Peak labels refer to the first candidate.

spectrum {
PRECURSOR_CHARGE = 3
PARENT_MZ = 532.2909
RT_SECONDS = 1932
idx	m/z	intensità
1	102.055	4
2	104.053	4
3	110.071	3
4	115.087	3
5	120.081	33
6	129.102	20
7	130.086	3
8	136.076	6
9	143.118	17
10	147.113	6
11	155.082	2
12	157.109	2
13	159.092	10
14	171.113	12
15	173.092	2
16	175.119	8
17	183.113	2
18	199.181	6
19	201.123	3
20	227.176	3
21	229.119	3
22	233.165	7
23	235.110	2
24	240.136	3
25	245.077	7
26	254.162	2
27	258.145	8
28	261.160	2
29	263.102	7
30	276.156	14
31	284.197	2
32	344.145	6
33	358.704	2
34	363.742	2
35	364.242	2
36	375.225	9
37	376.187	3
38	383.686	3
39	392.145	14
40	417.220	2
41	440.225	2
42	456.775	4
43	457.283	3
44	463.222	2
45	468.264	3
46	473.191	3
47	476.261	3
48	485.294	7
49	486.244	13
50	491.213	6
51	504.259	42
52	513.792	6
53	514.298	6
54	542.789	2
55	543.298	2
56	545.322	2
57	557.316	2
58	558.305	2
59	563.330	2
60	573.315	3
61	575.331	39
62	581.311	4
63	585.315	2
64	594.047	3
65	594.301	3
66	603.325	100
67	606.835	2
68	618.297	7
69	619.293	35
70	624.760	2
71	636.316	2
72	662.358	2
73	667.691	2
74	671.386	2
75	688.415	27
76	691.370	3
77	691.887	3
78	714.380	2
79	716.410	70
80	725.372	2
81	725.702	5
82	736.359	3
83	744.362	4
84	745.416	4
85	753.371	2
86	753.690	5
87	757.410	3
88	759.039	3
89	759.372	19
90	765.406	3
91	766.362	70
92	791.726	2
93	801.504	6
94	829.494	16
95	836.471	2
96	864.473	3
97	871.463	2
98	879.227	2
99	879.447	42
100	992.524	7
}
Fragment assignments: 147.113: y1; 276.156: y2; 375.225: y3; 619.293: y5; 766.362: y6; 383.686: y6(2+); 879.447: y7; 440.225: y7(2+); 992.524: y8; 254.162: b2; 417.220: b3; 504.259: b4; 603.325: b5; 716.410: b6; 358.704: b6(2+); 829.494: b7; 129.102: y1-H2O; 130.086: y1-NH3; 258.145: y2-H2O; 581.311: y10-NH3(2+); 486.244: b4-H2O; 585.315: b5-H2O; 476.261: a4; 575.331: a5; 688.415: a6; 801.504: a7; 199.181: int IL-CO; 201.123: int EV-CO; 227.176: int IL; 229.119: int EV; 233.165: int LF-CO; 245.077: int DE; 261.160: int LF; 263.102: int FD; 344.145: int DEV; 376.187: int LFD; 392.145: int FDE; 473.191: int DEVE; 491.213: int FDEV; 102.055: imm E; 120.081: imm F; 136.076: imm Y
Leading candidate: RPYSVILFDEVEK
Confidence in the match: 99%
PTMs: none
Intensity explained: 75%
Bond coverage: 10 of 12
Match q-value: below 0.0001
From protein: ATPase AAA-2 domain protein (Amuc_0059, B2ULB6)
Taxon: Akkermansia muciniphila
Measured neutral mass: 1593.851 Da

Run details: This one is from Akkermansia muciniphila ATCC BAA-835. The sample: strain: MucT (ATCC BAA-835); material: cells; medium: basal medium; treatment: vehicle control; time: 12 h. For digestion, trypsin was used. For these measurements the instrument was Orbitrap Exploris 480 and fragmentation was done by HCD.